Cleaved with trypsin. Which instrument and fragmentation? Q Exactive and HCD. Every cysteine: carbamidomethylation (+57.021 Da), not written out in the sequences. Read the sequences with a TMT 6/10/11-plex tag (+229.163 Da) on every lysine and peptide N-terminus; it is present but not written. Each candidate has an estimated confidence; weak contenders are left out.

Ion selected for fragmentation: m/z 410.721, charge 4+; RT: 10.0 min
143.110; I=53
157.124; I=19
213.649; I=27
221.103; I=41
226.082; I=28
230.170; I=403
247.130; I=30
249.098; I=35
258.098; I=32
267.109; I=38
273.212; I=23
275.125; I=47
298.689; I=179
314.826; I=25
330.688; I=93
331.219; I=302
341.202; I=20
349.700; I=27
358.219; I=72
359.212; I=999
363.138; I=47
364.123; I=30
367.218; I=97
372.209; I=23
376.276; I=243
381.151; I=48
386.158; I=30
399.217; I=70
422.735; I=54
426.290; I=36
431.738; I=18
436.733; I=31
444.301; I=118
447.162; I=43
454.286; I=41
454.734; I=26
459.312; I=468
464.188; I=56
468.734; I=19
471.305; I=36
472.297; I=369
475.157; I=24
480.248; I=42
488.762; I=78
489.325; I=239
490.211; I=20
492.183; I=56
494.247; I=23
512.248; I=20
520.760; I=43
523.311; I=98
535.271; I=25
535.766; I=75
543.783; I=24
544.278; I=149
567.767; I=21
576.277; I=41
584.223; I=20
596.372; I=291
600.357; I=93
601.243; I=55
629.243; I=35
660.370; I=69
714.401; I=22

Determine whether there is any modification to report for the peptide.
The answer is yes: oxidation on M8.

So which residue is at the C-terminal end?
K, lysine.

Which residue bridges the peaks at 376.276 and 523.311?
That is a gap of 147.035, so it matches methionine (M) with oxidation (residue mass 147.035).

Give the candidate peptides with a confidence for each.
ELQNEHHM(+15.99)K
Confidence in the match: very high, 99%

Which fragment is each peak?
376.28 y1, 523.31 y2, 660.37 y3, 330.69 y3^2, 399.22 y4^2, 520.76 y6^2, 359.21 b1, 472.30 b2, 600.36 b3, 714.40 b4, 459.31 y2-CH4SO, 596.37 y3-CH4SO, 298.69 y3-CH4SO^2, 367.22 y4-CH4SO^2, 454.73 y5-H2O^2, 488.76 y6-CH4SO^2, 512.25 y6-NH3^2, 576.28 y7-NH3^2, 454.29 b2-H2O, 331.22 a1, 444.30 a2, 247.13 int HH-CO, 249.10 int EH-H2O, 267.11 int EH, 275.13 int HH, 381.15 int NEH, 230.17 tag ion

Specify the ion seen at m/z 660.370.
That peak, m/z 660.370, is y3: the last 3 residues (HMK), charge 1+.

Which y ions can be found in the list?
y1, y2, y3, y4 and y6.

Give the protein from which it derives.
Dihydrolipoyl dehydrogenase 1, chloroplastic (LPD1, A8MS68), residues 144 to 152; number of other genes with the same peptide: 6.

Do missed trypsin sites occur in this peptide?
There are none.